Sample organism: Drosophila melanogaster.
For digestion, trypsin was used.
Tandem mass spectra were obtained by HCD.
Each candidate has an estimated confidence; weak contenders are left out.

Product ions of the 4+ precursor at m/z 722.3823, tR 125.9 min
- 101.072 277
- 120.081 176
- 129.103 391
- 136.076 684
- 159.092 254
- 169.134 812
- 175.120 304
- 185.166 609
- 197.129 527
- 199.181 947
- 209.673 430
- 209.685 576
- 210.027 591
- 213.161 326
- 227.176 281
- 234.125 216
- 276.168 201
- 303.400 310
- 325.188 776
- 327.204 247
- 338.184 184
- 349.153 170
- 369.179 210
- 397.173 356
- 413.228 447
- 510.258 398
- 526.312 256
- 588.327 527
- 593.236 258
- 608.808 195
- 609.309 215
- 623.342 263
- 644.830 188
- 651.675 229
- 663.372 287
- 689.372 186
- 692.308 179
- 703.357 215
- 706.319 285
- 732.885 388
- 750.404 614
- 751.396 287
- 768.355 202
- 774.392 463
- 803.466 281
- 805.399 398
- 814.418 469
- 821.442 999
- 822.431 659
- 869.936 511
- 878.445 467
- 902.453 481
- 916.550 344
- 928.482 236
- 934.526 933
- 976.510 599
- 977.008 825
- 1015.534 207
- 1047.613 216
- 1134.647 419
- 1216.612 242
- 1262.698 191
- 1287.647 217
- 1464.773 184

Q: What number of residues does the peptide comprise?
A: A total of 26 residues.

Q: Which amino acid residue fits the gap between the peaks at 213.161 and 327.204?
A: A gap of 114.043 fits asparagine (N), residue mass 114.043.

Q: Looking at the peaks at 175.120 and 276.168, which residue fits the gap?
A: The gap is 101.048, which matches threonine (T), residue mass 101.048.

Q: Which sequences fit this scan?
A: IVNFGGYALPVQYSDQSIIASHLHTR [99%]

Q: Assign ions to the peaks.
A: 101.072 = Imm-Q, 120.081 = Imm-F, 136.076 = Imm-Y, 169.134 = int. PV-CO, 175.120 = y1, 185.166 = a2, 197.129 = int. PV, 199.181 = int. II-CO, 213.161 = b2, 227.176 = int. II, 276.168 = y2, 325.188 = int. PVQ, 327.204 = b3, 338.184 = int. SHL, 349.153 = int. GGYA, 413.228 = y3, 526.312 = y4, 623.342 = y11-NH3^2, 663.372 = y5, 689.372 = y12^2, 732.885 = y13^2, 750.404 = y6, 805.399 = b8-NH3, 814.418 = y14^2, 821.442 = y7, 869.936 = y15-NH3^2, 878.445 = y15^2, 934.526 = y8, 976.510 = y17^2, 977.008 = y17^2 M+1, 1015.534 = b10-NH3, 1047.613 = y9, 1134.647 = y10, 1262.698 = y11, 1464.773 = y13